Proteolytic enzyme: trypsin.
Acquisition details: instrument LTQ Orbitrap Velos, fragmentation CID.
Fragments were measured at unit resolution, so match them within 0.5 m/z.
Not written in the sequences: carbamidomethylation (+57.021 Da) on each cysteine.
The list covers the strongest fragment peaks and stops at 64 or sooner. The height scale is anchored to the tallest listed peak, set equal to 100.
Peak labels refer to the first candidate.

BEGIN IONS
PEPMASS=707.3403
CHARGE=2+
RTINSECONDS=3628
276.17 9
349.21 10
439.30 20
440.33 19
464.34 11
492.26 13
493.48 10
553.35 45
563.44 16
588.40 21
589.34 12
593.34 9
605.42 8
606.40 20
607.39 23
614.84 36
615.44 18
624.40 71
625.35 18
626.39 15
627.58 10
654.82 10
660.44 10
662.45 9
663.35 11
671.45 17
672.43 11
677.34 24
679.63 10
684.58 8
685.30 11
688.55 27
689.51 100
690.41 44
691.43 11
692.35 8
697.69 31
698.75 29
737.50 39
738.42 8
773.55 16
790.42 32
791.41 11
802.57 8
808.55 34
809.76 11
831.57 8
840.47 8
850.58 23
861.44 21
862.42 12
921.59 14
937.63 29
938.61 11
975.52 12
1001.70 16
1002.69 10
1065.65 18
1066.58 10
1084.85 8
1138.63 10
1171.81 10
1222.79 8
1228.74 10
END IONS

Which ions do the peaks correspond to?
y2+	276.17
y3+	439.30
y4+	553.35
y5+	624.40
y6+	737.50
y7+	808.55
y8+	937.63
y9+	1065.65
y10+	1228.74
y10++	614.84
b3+	349.21
b6+	677.34
b7+	790.42
b8+	861.44
b9+	975.52
b10+	1138.63
y5-NH3+	607.39
b5-H2O+	588.40
b6-NH3+	660.44
b5+ or y5-H2O+	606.40
y5+ isotope	625.35
y6+ isotope	738.42
b7+ isotope	791.41
b8+ isotope	862.42
y8+ isotope	938.61
y9+ isotope	1066.58

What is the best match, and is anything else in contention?
  GQYQEALANYTR: 99%

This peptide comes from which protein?
TPR domain protein (MXAN_5924, Q1CZW2), residues 351 to 362.

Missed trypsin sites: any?
Missed sites: 0.